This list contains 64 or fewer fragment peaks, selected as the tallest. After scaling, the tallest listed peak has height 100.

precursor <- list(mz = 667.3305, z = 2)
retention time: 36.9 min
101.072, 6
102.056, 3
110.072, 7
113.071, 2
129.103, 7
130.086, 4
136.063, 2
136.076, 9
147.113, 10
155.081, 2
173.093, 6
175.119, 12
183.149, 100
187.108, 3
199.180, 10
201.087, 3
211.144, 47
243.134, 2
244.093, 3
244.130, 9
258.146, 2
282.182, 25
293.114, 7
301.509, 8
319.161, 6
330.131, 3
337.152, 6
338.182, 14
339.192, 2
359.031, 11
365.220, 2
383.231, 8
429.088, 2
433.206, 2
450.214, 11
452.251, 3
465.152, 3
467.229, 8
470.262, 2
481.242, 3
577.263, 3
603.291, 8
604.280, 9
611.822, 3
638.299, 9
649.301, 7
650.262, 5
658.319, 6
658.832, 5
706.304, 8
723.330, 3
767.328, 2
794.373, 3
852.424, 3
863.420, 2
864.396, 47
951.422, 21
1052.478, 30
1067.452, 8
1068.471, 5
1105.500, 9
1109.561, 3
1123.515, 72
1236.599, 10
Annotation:
m/z 183.15: a(2)
m/z 1123.52: y(11)
m/z 211.14: b(2)
m/z 864.40: y(8)
m/z 1052.48: y(10)
m/z 282.18: b(3)
m/z 951.42: y(9)
m/z 1236.60: y(12)
m/z 147.11: y(1)
m/z 1105.50: y(11)-H2O
m/z 638.30: y(6)
m/z 383.23: b(4)
m/z 129.10: y(1)-H2O
m/z 658.32: precursor-H2O^2
m/z 173.09: AT internal
m/z 130.09: y(1)-NH3
m/z 452.25: b(5)-H2O
m/z 102.06: Imm-E
m/z 365.22: b(4)-H2O
m/z 470.26: b(5)
m/z 258.15: y(2)-H2O
m/z 155.08: AT-H2O internal
Assignment: PIATSPESTSSEK (confident, 99%)
Modifications: none
Molecular formula: C55H92N14O24
Precursor error: +4.2 ppm
Explained intensity: 65%
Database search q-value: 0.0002
Protein match: E3 ubiquitin-protein ligase listerin (LTN1, A0A8V0Y5B5)
Taxon: Gallus gallus
Measured neutral mass: 1332.646 Da

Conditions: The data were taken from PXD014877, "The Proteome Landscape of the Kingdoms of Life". Experimental condition: organism: Gallus gallus; fraction: high-pH fraction 7. Protease used: trypsin. The peptide ions were fragmented by HCD; the mass spectrometer was Q Exactive.